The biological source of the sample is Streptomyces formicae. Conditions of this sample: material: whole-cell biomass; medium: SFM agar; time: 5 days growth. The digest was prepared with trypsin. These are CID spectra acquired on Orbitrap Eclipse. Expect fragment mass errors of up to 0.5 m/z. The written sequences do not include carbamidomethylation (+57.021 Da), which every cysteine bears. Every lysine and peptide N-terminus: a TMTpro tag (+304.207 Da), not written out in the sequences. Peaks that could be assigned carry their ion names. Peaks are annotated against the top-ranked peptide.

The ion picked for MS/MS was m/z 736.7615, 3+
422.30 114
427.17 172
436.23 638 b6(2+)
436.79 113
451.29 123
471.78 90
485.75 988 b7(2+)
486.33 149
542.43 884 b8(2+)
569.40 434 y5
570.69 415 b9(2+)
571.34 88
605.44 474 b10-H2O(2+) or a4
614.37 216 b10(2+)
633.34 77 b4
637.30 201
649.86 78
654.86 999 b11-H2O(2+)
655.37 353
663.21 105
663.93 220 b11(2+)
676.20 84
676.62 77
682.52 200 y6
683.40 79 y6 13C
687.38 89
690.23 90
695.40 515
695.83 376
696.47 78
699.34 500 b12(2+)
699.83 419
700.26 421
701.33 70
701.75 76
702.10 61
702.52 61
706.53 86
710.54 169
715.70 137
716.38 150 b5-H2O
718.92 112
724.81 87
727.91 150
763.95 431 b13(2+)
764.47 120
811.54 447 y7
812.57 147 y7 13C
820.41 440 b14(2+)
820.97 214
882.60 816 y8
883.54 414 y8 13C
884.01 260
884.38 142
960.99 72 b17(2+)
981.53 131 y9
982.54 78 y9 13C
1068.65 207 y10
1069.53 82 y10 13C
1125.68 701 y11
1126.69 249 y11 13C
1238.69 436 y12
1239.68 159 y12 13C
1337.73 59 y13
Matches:
  EAGATHVLGSVAELPAILR [secure]
PTMs: only the fixed ones
Calculated mass: 2207.2599 Da
Precursor error: +1.3 ppm
Intensity explained: 67%
Bond coverage: 11 of 18
Organism: Streptomyces formicae
Residues whose order the peaks leave open: E1-A4, T5-H6, P15-I17, L18-R19